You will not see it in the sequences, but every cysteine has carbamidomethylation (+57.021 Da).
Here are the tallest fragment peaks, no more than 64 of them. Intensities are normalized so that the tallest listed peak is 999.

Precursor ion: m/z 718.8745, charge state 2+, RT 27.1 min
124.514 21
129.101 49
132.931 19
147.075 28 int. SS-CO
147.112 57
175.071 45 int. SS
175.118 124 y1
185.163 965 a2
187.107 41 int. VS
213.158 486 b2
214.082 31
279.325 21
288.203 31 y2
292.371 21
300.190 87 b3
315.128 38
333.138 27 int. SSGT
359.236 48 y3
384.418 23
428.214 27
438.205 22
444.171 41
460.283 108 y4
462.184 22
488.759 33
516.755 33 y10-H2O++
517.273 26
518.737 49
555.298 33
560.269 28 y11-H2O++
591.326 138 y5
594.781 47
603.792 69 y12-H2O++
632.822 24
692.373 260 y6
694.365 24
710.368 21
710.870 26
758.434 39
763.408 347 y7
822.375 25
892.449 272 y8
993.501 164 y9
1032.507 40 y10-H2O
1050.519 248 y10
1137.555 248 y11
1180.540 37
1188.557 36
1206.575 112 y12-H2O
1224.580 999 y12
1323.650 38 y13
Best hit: LVSSGTEATMTAIR (confident, 99%)
PTMs: none
Molecular formula: C59H105N17O22S
Calculated mass: 1435.7341 Da
Mass error: +0.3 ppm
Backbone bonds with an ion: 13 of 13
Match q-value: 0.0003
Neutral mass: 1435.734 Da

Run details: The protease used was trypsin. Fragmentation was carried out by HCD, with Orbitrap Exploris 480 as the instrument.